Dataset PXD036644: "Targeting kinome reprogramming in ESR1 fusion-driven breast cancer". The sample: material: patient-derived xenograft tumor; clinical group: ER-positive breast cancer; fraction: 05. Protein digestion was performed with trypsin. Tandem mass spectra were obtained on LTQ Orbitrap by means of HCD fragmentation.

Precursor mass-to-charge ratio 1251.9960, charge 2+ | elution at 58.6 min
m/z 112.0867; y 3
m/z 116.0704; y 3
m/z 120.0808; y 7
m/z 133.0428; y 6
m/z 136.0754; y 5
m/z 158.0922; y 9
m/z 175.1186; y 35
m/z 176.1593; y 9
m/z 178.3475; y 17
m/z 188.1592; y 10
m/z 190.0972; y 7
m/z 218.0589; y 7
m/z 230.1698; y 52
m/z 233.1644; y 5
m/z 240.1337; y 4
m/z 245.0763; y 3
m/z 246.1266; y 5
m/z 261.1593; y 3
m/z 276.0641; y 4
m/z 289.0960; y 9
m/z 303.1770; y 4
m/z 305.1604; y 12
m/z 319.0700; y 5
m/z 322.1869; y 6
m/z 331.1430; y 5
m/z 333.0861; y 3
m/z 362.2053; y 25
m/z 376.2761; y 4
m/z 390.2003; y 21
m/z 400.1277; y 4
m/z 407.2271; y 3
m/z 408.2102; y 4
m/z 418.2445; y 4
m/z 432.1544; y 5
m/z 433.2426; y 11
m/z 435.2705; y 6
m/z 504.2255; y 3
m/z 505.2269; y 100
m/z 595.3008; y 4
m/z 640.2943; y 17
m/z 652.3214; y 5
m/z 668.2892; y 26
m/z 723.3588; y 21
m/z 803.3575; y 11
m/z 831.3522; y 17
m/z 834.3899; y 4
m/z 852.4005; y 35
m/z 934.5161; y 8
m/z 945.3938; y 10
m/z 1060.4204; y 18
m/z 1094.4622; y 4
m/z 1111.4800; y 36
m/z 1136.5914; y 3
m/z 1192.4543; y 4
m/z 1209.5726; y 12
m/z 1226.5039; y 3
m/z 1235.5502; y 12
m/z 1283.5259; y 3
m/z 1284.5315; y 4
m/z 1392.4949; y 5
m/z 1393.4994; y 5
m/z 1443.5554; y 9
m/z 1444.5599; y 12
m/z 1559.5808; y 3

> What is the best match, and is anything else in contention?
(+229.16)-C(+57.02)DYYNDC(+57.02)GDGSDEAGC(+57.02)LFR
Certainty: almost certain
Alternatives: none

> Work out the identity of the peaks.
| m/z | ion |
|---|---|
| 112.0867 | immonium R-NH3 |
| 120.0808 | immonium F |
| 133.0428 | immonium C(cam) |
| 136.0754 | immonium Y |
| 158.0922 | y1-NH3 |
| 175.1186 | y1 |
| 218.0589 | int. C(+57.02)G |
| 230.1698 | whole tag |
| 233.1644 | int. LF-CO |
| 245.0763 | int. DE |
| 261.1593 | int. LF |
| 276.0641 | int. DC(+57.02) |
| 289.0960 | int. AGC(+57.02) |
| 305.1604 | y2-NH3 |
| 322.1869 | y2 |
| 331.1430 | int. GC(+57.02)L |
| 333.0861 | int. DC(+57.02)G |
| 362.2053 | a1 |
| 390.2003 | b1 |
| 418.2445 | y3-NH3 |
| 435.2705 | y3 |
| 505.2269 | b2 |
| 595.3008 | y4 |
| 640.2943 | a3 |
| 652.3214 | y5 |
| 668.2892 | b3 |
| 723.3588 | y6 |
| 803.3575 | a4 |
| 831.3522 | b4 |
| 834.3899 | y7-H2O |
| 852.4005 | y7 |
| 945.3938 | b5 |
| 1060.4204 | b6 |
| 1094.4622 | y10-NH3 |
| 1111.4800 | y10 |
| 1226.5039 | y11 |
| 1283.5259 | y12 |
| 1284.5315 | y12 isotope |
| 1392.4949 | b9 |
| 1393.4994 | b9 isotope |
| 1443.5554 | y13 |
| 1444.5599 | y13 isotope |

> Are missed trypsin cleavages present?
There are none.

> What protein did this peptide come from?
Low-density lipoprotein receptor-related protein 2 (LRP2, P98164, Homo sapiens), residues 2760 to 2778.

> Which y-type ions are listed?
y1, y2, y3, y4, y5, y6, y7, y10, y11, y12 and y13.

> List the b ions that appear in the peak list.
b1, b2, b3, b4, b5, b6 and b9.